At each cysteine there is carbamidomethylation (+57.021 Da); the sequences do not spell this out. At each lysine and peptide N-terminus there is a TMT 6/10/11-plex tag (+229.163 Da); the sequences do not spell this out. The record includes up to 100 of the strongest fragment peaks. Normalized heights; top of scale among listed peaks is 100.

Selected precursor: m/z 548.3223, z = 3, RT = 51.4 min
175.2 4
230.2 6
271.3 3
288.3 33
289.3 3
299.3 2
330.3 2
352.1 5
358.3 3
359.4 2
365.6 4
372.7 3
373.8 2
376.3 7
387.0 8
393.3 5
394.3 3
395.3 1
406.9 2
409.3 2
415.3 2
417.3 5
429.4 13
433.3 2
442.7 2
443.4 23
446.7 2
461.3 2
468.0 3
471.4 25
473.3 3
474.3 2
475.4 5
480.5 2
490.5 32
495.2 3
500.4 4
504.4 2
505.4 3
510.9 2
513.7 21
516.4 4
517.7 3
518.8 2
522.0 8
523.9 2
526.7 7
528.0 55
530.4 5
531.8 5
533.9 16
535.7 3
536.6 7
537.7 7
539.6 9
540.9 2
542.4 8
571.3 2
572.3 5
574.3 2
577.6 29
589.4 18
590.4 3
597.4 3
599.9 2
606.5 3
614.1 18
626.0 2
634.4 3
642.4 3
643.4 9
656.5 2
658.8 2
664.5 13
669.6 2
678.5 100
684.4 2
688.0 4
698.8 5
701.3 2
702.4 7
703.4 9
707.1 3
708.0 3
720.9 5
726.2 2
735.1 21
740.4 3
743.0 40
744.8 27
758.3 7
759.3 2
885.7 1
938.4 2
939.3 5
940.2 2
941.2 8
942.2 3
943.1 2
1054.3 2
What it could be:
1) AQPASQEIVNK	good
Elemental formula: C66[13C]8H125N17[15N]2O22
Theoretical neutral mass: 1641.9456 Da
Error: -0.3 ppm
Explained intensity: 25%
From protein: Zinc finger protein 654 (ZNF654, Q8IZM8)
Observed mass: 1641.945 Da
Stretches of unproven order: A1-Q2, P3-A4, S5-E7
Annotated peaks: 376.3: y1; 429.4: b2; 471.4: b7^2+ or y6-H2O^2+; 490.5: y2; 523.9: y7^2+; 528.0: b8^2+; 577.6: b9^2+; 589.4: y3; 590.4: y3 iso1; 597.4: b4; 702.4: y4

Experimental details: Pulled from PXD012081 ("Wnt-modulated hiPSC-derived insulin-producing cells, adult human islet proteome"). The sample was obtained from Homo sapiens. Conditions of this sample: run type: fraction series; material: hiPSC-derived pancreatic endocrine cells and adult pancreatic islets (mixed in TMT pool); extract: basic pH reversed-phase peptide fraction. The protease used was trypsin. MS instrument: Orbitrap Fusion | fragmentation: CID. Fragments were measured at unit resolution, so match them within 0.5 m/z.